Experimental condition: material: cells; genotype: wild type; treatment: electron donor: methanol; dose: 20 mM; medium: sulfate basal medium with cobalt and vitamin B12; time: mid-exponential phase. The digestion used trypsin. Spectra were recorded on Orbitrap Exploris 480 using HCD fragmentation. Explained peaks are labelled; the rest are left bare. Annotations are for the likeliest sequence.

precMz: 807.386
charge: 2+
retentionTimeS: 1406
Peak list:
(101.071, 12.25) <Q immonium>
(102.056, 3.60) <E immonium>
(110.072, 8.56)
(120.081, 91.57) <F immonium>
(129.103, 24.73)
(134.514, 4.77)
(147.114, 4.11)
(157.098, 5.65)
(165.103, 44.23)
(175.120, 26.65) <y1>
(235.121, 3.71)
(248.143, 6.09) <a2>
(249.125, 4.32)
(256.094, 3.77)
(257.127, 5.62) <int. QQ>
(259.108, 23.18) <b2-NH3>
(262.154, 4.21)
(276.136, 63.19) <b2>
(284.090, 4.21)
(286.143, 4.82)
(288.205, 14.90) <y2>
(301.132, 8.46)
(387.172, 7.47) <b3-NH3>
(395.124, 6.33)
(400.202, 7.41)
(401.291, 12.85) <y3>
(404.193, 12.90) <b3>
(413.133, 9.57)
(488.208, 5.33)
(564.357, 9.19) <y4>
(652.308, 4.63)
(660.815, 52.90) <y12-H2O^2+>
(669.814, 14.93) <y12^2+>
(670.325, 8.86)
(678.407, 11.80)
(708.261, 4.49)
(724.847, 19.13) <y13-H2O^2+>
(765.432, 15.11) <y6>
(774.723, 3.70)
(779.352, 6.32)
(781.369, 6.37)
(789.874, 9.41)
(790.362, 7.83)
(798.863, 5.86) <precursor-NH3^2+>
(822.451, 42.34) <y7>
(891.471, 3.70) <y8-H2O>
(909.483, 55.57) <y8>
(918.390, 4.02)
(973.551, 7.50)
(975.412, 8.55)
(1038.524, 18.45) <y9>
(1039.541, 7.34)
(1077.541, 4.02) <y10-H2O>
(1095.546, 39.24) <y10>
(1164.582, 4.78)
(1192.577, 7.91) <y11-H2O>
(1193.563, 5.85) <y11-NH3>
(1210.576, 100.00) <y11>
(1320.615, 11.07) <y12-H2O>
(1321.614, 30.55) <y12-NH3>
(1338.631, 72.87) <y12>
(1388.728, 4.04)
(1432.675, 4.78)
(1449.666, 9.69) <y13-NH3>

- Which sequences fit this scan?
  FQQN[Deamidated]GESGSNYIIR, probability 99%

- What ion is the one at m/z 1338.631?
  You are looking at y12 at m/z 1338.631, which corresponds to the last 12 residues (QNGESGSNYIIR), charge 1+.